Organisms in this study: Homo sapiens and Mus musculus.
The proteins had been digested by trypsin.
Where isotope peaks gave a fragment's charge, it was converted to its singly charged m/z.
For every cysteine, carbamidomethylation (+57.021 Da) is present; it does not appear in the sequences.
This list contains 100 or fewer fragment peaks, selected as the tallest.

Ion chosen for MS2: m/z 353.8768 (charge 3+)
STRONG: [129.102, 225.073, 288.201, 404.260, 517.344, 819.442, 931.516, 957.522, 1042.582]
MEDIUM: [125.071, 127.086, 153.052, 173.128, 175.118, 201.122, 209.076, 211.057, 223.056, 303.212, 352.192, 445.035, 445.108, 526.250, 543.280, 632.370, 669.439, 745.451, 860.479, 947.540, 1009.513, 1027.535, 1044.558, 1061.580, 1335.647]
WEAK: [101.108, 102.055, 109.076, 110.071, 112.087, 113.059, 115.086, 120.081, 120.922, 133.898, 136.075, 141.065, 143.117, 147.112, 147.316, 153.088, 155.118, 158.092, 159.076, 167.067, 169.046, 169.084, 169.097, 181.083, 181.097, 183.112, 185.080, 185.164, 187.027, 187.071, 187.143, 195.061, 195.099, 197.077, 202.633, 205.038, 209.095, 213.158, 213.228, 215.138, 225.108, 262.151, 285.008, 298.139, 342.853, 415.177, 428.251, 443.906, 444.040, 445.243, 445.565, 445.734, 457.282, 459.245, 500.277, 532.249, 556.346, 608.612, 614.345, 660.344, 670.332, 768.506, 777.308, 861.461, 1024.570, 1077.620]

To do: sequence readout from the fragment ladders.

Precursor neutral mass is 1058.609 Da (m/z 353.8768, charge state 3+).

The y series is read from the C-terminus and starts from water plus a proton (19.018):
y1 175.118: +156.100 = R
y2 303.212: +128.094 = K
y3 404.260: +101.048 = T
y4 517.344: +113.084 = L/I
y5 632.370: +115.026 = D
y6 745.451: +113.081 = L/I
y7 860.479: +115.028 = D
y8 931.516: +71.037 = A
Intact peptide (MH+) less the final y ion: 128.10 = K

b series from the N-terminal end, starting value H+ (1.007):
b(n) 428.251: +427.244 = a stretch that the mass alone does not identify
b(n) 543.280: +115.029 = D

The match is KADIDLTKR (calculated mass 1058.608 Da). The masses do not tell L from I, so that choice is not read from the ladders.

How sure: 99%
Marked peaks:
101.108 a1
112.087 immonium R-NH3
158.092 y1-NH3
175.118 y1
183.112 b2-NH3
202.633 y3++
298.139 b3-NH3
303.212 y2
404.260 y3
428.251 b4
517.344 y4
526.250 b5-NH3
543.280 b5
632.370 y5
745.451 y6
860.479 y7
931.516 y8